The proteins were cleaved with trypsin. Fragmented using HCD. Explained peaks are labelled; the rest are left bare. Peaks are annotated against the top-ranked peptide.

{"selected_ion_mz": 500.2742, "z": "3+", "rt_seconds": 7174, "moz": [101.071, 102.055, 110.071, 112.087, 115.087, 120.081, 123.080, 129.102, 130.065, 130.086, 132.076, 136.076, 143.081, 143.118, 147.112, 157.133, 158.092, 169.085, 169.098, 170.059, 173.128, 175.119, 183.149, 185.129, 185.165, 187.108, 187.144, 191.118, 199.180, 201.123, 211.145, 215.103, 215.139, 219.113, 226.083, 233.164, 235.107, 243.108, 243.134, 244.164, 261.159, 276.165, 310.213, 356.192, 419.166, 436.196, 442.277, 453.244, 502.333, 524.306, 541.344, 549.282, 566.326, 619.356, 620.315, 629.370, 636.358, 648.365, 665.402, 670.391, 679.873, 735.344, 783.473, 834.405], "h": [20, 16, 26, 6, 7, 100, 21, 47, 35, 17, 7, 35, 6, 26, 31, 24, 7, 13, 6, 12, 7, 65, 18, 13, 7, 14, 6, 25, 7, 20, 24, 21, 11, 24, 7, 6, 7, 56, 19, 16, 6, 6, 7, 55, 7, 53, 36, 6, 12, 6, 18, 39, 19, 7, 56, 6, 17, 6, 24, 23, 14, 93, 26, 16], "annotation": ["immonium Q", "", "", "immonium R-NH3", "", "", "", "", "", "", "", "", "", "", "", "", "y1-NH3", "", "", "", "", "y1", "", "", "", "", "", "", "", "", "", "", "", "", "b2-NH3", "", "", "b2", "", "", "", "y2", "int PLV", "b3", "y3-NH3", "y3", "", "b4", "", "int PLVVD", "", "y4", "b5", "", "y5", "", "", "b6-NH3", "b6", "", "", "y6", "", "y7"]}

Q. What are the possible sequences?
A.
1) NQLPLVVDAIC[Carbamidomethyl]TR	secure

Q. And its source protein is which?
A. Rabankyrin-5 (ANKFY1, Q9P2R3), residues 665 to 677.

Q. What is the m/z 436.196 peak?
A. m/z 436.196 = y3; the last 3 residues (CTR), charge 1+.